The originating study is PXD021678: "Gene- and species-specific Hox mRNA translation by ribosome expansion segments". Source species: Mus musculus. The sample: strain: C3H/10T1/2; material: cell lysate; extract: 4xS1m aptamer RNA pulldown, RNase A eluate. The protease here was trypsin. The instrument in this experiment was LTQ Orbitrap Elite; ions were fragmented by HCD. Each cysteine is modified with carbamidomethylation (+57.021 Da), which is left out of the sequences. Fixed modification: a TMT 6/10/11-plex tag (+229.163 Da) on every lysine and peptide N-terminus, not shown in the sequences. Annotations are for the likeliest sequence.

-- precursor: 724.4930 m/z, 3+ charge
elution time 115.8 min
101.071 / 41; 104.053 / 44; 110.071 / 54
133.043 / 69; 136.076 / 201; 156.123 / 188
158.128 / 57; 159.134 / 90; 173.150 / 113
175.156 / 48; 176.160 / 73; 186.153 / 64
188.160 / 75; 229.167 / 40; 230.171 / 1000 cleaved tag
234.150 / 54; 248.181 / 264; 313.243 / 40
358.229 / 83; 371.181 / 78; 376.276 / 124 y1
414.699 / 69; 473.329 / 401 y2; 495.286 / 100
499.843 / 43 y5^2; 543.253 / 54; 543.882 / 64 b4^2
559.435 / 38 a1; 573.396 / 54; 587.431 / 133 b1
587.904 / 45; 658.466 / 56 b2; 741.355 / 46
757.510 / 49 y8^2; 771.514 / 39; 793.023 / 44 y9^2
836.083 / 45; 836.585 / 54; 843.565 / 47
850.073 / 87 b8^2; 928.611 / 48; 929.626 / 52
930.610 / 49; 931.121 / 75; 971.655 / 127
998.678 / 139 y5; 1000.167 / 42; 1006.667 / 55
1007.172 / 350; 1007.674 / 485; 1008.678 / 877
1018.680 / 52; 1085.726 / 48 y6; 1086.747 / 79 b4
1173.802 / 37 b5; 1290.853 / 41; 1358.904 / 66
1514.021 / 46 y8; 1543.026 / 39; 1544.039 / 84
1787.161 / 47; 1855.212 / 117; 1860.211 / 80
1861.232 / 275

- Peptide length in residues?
  The peptide has 10 residues.

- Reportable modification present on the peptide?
  No, nothing to report.

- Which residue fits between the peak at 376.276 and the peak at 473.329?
  Spacing 97.053 -> proline (P), residue mass 97.053.

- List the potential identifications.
  1) KAAKSPAKPK	0.99